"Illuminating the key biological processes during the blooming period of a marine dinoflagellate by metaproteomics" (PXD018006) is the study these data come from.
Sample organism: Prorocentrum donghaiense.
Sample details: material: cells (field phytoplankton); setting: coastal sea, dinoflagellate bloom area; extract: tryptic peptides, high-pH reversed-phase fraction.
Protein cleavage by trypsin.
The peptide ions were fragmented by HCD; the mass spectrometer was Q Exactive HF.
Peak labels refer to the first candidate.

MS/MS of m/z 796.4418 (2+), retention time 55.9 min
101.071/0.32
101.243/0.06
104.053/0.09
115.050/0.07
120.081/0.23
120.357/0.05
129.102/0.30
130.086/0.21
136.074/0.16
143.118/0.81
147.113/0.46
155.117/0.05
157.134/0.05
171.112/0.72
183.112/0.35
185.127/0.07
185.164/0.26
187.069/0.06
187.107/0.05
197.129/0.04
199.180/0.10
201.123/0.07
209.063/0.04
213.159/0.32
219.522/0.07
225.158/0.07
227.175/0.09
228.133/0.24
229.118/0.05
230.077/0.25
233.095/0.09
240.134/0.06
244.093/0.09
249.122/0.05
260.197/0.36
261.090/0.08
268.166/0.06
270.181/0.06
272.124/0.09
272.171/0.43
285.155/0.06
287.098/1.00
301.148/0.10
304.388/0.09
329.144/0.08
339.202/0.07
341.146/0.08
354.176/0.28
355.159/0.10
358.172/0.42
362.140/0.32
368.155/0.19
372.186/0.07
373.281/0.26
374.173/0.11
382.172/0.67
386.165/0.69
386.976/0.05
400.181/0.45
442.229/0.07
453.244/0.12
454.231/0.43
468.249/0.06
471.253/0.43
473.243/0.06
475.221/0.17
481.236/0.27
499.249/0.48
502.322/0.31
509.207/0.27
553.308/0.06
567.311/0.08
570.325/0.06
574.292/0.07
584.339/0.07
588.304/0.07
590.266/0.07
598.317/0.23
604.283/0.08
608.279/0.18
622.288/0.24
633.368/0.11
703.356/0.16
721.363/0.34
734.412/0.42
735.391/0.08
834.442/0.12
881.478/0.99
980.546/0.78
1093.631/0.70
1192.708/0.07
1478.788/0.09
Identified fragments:
  104.05 immonium M
  115.05 int(GG)
  120.08 immonium F
  129.10 y1-H2O
  130.09 y1-NH3
  143.12 a2
  147.11 y1
  171.11 b2
  185.16 int(VL-CO)
  199.18 int(II-CO)
  213.16 int(VL)
  227.18 int(II)
  228.13 b3
  230.08 int(GGD)
  233.10 int(TM)
  249.12 int(FT)
  260.20 y2
  261.09 int(ME)
  272.12 int(GDV)
  285.16 b4
  287.10 int(GGGD)
  329.14 int(GGDV)
  362.14 int(TME)
  372.19 a5
  373.28 y3
  374.17 int(MEI)
  382.17 b5-H2O
  400.18 b5
  471.25 a6
  475.22 int(TMEI)
  481.24 b6-H2O
  499.25 b6
  502.32 y4
  509.21 int(FTME)
  633.37 y5
  734.41 y6
  881.48 y7
  980.55 y8
  1093.63 y9
  1192.71 y10
  1478.79 y14
Best candidate: IGGGDVLVFTMEIIK 0.99
PTMs: none
Precursor mass error: -0.0 ppm
Cleavages seen: 14 of 14
Protein: peptidylprolyl isomerase (PCOR1329_LOCUS50585, A0ABN9US35)
Protein positions: 223-237
Measured neutral mass: 1590.869 Da
Order taken from the database: none